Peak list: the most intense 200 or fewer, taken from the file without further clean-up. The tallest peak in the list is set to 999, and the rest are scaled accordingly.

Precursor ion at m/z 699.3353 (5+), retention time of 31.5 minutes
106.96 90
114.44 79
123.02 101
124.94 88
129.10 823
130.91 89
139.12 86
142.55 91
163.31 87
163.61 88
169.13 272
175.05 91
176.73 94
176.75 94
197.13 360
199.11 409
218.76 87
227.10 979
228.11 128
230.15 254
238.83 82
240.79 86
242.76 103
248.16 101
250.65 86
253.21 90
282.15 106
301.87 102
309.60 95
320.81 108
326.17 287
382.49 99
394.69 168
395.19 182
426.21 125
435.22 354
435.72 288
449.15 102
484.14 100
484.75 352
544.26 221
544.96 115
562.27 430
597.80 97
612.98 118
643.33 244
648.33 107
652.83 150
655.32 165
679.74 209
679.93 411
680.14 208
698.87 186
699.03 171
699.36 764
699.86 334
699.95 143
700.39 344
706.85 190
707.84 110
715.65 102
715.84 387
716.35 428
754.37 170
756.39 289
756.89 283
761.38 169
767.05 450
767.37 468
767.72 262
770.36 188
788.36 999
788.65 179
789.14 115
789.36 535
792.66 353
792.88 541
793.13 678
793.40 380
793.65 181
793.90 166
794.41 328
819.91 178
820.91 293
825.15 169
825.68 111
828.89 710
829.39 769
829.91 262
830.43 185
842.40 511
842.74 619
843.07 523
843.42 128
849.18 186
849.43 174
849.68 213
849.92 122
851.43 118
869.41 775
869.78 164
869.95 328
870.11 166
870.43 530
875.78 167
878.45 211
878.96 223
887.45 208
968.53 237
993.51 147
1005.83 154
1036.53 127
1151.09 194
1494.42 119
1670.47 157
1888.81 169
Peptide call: VPEPGC(cam)TKVPEPGC(cam)TKVPEPGC(cam)TKVPEPGC(cam)TK
Reliability: very likely
Molecular formula: C148H242N40O49S4
Theoretical neutral mass: 3491.6557 Da
Explained intensity: 36%
Backbone bonds with an ion: 13 of 31
Protein: Small proline-rich protein 3 (SPRR3, Q9UBC9)
Residues: 61-92
Taxon: Homo sapiens
Residues the ladder does not order: V1-P2, P4-K8, P10-E11, P12-K16, P18-E19, P20-G21, C22-K24, P26-E27, P28-C30, T31-K32
Fragment assignments:
129.10: y1-H2O
169.13: a2
197.13: b2
230.15: y2-H2O
248.16: y2
326.17: b3
394.69: y7^2
426.21: y11^3
435.22: b8^2
435.72: b8^2 iso1
484.75: b9^2
544.26: y5-H2O
562.27: y5
597.80: b11^2
612.98: b17^3
706.85: y13-H2O^2
715.84: y13^2
716.35: y13^2 iso1
770.36: y7-H2O
788.36: y7
789.36: y7 iso1
828.89: y15^2
842.40: y23^3
842.74: y23^3 iso1
843.07: y23^3 iso2
869.41: b8
878.45: y16^2
887.45: y8

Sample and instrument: The origin of the sample is Homo sapiens. Protease: trypsin. Fragmented using HCD.